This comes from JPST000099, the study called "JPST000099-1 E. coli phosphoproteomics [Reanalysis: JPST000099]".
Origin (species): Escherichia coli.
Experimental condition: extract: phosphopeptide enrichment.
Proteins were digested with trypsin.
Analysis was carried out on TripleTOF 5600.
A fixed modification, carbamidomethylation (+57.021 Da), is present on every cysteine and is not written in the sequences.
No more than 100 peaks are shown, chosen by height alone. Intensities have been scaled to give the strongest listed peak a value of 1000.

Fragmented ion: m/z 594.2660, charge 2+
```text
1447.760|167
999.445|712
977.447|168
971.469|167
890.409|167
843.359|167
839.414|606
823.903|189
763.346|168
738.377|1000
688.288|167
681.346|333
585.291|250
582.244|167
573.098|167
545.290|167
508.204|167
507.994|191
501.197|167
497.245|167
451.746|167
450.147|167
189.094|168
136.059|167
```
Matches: {"STCTGVEMFR": "90%"}
Monoisotopic mass: 1186.5111 Da; Error: +5.4 ppm; Backbone bonds with an ion: 3 of 9; Protein match: Elongation factor Tu (tufA, P0A6N3); Residues: 254-263; Protein's organism: Escherichia coli
Identified fragments:
681.346: y5+
839.414: y7+
999.445: y8+